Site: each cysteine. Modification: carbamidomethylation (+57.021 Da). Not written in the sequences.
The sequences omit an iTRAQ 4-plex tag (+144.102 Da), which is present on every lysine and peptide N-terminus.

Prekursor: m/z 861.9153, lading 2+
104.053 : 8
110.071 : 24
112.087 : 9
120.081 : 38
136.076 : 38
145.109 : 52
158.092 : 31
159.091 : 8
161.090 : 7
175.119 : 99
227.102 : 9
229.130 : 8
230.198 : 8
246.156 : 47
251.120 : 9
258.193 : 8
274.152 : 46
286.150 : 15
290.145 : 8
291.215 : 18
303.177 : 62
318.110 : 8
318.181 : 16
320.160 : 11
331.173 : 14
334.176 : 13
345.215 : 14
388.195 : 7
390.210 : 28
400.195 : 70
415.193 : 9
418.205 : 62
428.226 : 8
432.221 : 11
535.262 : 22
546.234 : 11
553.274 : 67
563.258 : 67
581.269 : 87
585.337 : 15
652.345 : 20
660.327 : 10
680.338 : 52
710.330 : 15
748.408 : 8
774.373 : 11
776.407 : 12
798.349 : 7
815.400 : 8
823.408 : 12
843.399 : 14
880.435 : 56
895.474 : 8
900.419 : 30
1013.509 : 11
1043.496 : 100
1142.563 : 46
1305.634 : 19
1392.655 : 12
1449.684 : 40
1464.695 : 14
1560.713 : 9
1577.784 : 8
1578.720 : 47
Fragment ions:
175.119,y1+
246.156,y2+
303.177,y3+
432.221,y4+
563.258,y5+
710.330,y6+
823.408,y7+
880.435,y8+
1043.496,y9+
1142.563,y10+
1305.634,y11+
1392.655,y12+
1449.684,y13+
274.152,b1+
331.173,b2+
418.205,b3+
581.269,b4+
680.338,b5+
843.399,b6+
900.419,b7+
1013.509,b8+
158.092,y1-NH3+
229.130,y2-NH3+
286.150,y3-NH3+
415.193,y4-NH3+
546.234,y5-NH3+
400.195,b3-H2O+
390.210,a3+
553.274,a4+
652.345,a5+
815.400,a6+
318.110,int(MEG)
318.181,int(GLF)
320.160,int(VYG)
334.176,int(YGL)
104.053,imm(M)
112.087,imm(R-NH3)
120.081,imm(F)
136.076,imm(Y)
145.109,tag ion
Suggested sequence: EGSYVYGLFMEGAR
Est. probability: 99%
Calculated monoisotopic mass: 1721.8205 Da
Mass error: -2.6 ppm
Matched intensity: 82%
Bond coverage: 13 of 13
From protein: Dynein axonemal heavy chain 17 (Dnah17, Q69Z23)
Residues: 4389-4402
Observed mass: 1721.816 Da
Order not fixed by the main ion series: none

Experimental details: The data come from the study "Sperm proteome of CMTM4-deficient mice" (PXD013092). Taxonomy: Mus musculus. The sample: material: sperm; itraq mix: Cmtm4 knockout and wild type. Protease for the digest: trypsin. Recorded on Q Exactive.